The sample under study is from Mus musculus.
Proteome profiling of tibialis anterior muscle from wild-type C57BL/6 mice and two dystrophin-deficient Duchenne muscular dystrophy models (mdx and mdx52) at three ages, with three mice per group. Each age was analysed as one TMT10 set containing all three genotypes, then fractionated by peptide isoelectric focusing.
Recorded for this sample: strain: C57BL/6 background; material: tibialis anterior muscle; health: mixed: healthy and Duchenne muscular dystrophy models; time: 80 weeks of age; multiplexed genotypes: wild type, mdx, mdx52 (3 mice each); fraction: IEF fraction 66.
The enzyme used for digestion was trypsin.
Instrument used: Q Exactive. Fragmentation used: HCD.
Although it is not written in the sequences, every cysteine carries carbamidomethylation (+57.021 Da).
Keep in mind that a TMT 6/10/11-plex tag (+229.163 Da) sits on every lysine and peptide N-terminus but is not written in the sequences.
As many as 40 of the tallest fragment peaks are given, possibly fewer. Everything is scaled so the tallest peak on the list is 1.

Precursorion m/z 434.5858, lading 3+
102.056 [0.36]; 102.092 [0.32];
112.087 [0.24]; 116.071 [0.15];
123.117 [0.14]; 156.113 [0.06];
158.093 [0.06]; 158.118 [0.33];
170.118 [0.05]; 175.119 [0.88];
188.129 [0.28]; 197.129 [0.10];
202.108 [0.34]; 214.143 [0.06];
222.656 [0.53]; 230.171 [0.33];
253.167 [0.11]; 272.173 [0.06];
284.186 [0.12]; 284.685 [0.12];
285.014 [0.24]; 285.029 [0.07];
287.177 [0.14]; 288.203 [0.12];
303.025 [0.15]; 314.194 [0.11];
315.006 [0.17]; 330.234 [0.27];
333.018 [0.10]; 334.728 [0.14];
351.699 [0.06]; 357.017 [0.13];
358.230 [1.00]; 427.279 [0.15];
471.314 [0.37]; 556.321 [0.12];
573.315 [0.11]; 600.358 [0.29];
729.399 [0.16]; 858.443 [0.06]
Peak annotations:
y1 +R 175.119
y3²⁺ +LR 222.656
y4²⁺ +E 287.177
y5²⁺ +E 351.699
b1 +Q 358.230
b2 +L 471.314
b3 +E 600.358
b4 +E 729.399
b5 +E 858.443
y1-NH3 158.093
y2-NH3 314.194
y3-NH3 427.279
y3-NH3²⁺ 214.143
y4-NH3 556.321
a1 330.234
imm. E 102.056
imm. R-NH3 112.087
cleaved tag 230.171
Peptide candidates:
1. QLEEELRR	99%
PTMs: only the fixed ones
Elemental formula: C52[13C]4H97N16[15N]O18
Calculated mass: 1300.7302 Da
Matched intensity: 60%
Order not shown by the fragments: L6-R7